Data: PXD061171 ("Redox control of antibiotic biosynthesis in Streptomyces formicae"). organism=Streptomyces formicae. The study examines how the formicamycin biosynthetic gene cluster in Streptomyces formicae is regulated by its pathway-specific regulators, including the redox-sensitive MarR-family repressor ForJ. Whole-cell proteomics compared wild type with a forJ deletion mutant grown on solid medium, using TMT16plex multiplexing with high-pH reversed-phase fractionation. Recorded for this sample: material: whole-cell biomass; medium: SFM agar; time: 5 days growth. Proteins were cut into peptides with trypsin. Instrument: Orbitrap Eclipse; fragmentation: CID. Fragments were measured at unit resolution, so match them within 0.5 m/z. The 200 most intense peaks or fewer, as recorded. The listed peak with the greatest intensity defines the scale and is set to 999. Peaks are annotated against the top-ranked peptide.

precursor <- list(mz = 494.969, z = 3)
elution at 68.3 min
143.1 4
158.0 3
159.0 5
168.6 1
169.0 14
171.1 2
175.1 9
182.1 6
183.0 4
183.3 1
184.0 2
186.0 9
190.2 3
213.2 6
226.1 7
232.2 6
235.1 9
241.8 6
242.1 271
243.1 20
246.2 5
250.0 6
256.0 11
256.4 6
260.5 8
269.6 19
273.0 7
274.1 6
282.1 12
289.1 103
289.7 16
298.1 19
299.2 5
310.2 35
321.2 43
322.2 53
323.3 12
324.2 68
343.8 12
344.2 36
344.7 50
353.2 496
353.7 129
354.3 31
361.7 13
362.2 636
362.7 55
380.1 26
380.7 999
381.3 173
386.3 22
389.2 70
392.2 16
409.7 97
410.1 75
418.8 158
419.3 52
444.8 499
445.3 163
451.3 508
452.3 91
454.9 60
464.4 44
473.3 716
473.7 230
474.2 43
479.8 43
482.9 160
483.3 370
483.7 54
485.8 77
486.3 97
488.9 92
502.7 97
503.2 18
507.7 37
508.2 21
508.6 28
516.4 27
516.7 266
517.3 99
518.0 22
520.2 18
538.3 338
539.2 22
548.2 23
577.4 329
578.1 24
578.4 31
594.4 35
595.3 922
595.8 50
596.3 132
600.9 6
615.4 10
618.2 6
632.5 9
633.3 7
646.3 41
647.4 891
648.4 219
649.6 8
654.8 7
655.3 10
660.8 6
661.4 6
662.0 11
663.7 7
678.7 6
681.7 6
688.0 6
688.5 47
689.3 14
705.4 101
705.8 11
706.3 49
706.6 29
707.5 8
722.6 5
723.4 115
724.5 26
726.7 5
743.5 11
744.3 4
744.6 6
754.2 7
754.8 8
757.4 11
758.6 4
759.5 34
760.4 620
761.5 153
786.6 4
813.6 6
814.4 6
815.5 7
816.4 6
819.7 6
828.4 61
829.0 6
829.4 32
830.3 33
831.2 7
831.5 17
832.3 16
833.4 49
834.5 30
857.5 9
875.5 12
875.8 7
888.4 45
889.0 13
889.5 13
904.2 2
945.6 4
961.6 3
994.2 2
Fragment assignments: 353.2 (y4-H2O++), 362.2 (b1 or y4++), 380.7 (b4++), 418.8 (y5++), 444.8 (b5++), 451.3 (y1), 452.3 (y1 isotope), 473.3 (b6++), 488.9 (prec-H2O+++), 516.7 (b7++), 538.3 (y2), 539.2 (y2 isotope), 548.2 (b2), 577.4 (y3-H2O), 595.3 (y3), 647.4 (b3), 648.4 (b3 isotope), 705.4 (y4-H2O), 723.4 (y4), 724.5 (y4 isotope), 760.4 (b4), 761.5 (b4 isotope)
Leading candidate: (+304.21)-GWVLQGSK(+304.21)
Conf.: 99%
Lower-ranked matches: none
Formula: C56[13C]14H113N13[15N]4O17 | Matched intensity: 65% | Protein's organism: Streptomyces formicae | Observed mass: 1481.885 Da | Order taken from the database: G1-W2